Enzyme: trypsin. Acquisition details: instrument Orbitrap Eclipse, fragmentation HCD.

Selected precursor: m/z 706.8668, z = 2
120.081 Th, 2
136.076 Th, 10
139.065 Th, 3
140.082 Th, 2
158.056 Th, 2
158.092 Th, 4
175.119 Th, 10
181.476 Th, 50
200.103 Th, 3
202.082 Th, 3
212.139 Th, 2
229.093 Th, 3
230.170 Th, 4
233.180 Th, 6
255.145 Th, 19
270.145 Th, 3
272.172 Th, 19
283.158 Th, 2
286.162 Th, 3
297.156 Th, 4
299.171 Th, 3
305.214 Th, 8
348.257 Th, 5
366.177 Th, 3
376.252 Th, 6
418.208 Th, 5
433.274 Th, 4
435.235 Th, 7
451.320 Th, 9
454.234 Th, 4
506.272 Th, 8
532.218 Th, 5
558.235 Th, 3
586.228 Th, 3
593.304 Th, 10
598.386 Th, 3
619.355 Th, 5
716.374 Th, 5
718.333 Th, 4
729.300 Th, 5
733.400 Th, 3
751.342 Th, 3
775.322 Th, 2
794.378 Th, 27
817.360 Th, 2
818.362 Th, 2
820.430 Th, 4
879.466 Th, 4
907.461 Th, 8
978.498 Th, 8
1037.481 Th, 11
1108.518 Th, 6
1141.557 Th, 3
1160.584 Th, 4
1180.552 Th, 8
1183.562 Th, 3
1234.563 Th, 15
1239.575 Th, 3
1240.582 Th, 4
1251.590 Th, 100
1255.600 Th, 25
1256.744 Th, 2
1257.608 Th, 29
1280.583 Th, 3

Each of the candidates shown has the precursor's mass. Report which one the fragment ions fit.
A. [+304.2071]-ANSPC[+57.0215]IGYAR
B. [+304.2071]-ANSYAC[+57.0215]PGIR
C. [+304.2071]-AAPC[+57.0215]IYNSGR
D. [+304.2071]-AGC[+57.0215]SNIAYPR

D, which is [+304.2071]-AGC[+57.0215]SNIAYPR. Matches (b and y ions) = 3 for A, 3 for B, 3 for C and 15 for D.

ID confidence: confident, 99%
What each peak is:
ion	m/z
y1	175.119
y2	272.172
y3	435.235
y4	506.272
y5	619.355
y6	733.400
y7	820.430
y9	1037.481
b1	376.252
b2	433.274
b3	593.304
b5	794.378
b6	907.461
b7	978.498
b8	1141.557
y1-NH3	158.092
y2-NH3	255.145
y3-NH3	418.208
y6-NH3	716.374
a1	348.257
a6	879.466
int. NIA	299.171
Imm-Y	136.076
cleaved tag	305.214